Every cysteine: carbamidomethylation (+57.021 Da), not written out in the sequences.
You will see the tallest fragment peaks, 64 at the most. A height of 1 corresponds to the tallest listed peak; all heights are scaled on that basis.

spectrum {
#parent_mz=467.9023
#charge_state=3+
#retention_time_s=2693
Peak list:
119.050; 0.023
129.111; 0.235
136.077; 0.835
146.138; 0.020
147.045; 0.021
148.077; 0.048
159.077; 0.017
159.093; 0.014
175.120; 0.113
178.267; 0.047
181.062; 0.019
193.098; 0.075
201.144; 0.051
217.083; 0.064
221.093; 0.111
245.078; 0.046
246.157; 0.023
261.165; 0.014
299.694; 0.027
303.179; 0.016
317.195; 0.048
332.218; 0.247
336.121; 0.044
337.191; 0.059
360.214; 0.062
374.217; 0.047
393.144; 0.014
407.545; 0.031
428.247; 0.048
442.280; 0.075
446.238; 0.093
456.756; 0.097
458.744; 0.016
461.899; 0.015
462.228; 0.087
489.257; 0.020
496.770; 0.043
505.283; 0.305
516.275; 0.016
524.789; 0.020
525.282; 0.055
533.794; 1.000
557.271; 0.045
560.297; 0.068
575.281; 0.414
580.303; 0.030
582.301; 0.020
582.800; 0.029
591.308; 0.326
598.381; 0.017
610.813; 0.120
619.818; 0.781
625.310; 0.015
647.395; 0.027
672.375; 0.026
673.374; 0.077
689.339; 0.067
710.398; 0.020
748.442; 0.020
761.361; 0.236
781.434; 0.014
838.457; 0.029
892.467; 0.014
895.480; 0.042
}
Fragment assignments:
y1: 175.12
y4: 442.28
y5: 598.38
y5(2+): 299.69
y8(2+): 428.25
y9(2+): 456.76
y10(2+): 505.28
y11(2+): 533.79
y12(2+): 591.31
y13(2+): 619.82
b2: 221.09
b3: 336.12
b4: 393.14
y6-17: 710.40
y7-17: 781.43
y8-17: 838.46
y9-17: 895.48
y10-17(2+): 496.77
y11-18(2+): 524.79
y11-17(2+): 525.28
y12-18(2+): 582.30
y12-17(2+): 582.80
y13-18(2+): 610.81
a2: 193.10
precursor-18(3+): 461.90
precursor-17(3+): 462.23
Y immonium: 136.08
Best match: YGDGPGGAERPLGR [99%]
Formula: C59H92N20O20; Precursor mass error: +3.8 ppm; Bonds covered: 9 of 13; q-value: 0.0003; Source protein: Hypothetical conserved protein (RHE_CH01636, Q2K9Q1); Residues: 11-24

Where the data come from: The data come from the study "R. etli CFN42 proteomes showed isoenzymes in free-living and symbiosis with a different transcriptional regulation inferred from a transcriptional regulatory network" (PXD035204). The analysed material came from Rhizobium etli CFN 42. Protein cleavage by trypsin. The spectra come from LTQ, and fragmentation was by HCD.